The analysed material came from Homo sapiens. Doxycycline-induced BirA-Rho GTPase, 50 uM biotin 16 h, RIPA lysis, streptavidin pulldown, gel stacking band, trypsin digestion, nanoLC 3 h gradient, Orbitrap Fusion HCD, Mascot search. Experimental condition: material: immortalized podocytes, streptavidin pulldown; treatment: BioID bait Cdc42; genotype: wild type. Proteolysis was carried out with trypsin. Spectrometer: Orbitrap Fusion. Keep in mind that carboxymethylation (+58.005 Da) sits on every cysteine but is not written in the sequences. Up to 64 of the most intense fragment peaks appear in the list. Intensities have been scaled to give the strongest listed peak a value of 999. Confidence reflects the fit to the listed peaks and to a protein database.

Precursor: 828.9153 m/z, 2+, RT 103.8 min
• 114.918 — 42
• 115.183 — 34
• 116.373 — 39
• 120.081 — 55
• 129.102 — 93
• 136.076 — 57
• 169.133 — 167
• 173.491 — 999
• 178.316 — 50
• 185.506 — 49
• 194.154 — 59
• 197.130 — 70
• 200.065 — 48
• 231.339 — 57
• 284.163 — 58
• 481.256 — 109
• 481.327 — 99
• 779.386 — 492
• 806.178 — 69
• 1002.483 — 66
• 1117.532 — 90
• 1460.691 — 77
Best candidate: VPPFVDLNVNS(+27.99)NEGK (less likely)
Precursor neutral mass: 1655.816 Da
Annotation: {"imm F": 120.081, "y1-H2O": 129.102, "a2": 169.133, "b2": 197.130, "y14++": 779.386, "y9": 1002.483, "y10": 1117.532, "y13": 1460.691}